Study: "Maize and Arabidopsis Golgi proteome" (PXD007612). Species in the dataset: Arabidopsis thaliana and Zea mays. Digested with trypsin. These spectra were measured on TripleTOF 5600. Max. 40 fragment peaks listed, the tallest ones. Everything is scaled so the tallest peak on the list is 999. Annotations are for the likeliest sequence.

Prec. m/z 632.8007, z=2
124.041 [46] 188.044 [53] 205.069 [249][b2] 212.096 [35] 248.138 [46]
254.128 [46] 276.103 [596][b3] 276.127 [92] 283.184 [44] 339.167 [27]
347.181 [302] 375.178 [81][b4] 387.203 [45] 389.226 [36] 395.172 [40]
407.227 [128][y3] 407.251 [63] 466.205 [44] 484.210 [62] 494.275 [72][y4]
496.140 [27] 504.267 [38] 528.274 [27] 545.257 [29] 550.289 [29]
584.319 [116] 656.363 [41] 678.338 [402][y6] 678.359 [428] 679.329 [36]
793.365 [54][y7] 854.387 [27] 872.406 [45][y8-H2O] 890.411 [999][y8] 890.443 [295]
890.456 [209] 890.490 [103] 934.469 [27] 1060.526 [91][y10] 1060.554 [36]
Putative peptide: GM[+15.9949]AVPDPSSPYK (confidence 99%)
Formula: C55H85N13O19S | Calculated mass: 1263.5805 Da | Error: +5.0 ppm | Cleavages seen: 7 of 11 | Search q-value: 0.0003